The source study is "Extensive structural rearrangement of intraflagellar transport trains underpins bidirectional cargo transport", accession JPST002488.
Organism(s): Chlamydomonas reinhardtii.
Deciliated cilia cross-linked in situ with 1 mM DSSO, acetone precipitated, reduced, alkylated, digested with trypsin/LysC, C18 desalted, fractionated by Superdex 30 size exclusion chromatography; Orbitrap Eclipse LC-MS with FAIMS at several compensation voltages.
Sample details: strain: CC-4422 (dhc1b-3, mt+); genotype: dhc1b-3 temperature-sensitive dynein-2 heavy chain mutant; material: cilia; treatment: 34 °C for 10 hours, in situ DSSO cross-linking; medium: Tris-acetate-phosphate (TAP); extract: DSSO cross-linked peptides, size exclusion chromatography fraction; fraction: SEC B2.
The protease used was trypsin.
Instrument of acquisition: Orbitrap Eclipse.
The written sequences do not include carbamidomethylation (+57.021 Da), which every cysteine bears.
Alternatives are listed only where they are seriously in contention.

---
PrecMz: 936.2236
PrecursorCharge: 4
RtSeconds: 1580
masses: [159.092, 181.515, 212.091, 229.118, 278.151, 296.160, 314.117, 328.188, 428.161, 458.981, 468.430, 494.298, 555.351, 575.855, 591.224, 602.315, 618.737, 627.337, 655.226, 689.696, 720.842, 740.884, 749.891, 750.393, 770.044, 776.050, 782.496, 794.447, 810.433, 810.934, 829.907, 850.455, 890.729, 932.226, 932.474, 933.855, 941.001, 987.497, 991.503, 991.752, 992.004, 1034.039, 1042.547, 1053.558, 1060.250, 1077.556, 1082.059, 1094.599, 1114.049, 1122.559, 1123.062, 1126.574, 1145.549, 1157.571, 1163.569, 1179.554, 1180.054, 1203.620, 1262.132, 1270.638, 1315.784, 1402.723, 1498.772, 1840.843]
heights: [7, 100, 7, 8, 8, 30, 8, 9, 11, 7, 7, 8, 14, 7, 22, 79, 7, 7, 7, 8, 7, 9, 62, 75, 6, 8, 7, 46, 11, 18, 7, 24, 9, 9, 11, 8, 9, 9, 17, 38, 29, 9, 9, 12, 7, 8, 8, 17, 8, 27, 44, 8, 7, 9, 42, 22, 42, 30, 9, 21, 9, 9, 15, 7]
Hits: {"EVVKVPGLPEEHSIGQPTWCPPTPPATATATSTSAK": "60%", "another sequence or form": "40%"}
Neutral mass: 3740.865 Da
Explained peaks: 602.32 = y13++ | 750.39 = y16++ isotope | 749.89 = y16++ | 1123.06 = b20++ isotope | 1203.62 = y13 | 296.16 = PPT internal | 1122.56 = b20++ | 850.46 = b16++ | 991.50 = y11-H2O | 1498.77 = y16 | 555.35 = b5 | 941.00 = b18-NH3++ | 1034.04 = b19-NH3++ | 1042.55 = b19++ | 740.88 = y16-H2O++ | 328.19 = b3 | 229.12 = b2 | 278.15 = PPT-H2O internal | 1114.05 = b20-NH3++ | 159.09 = Imm-W | 829.91 = y17++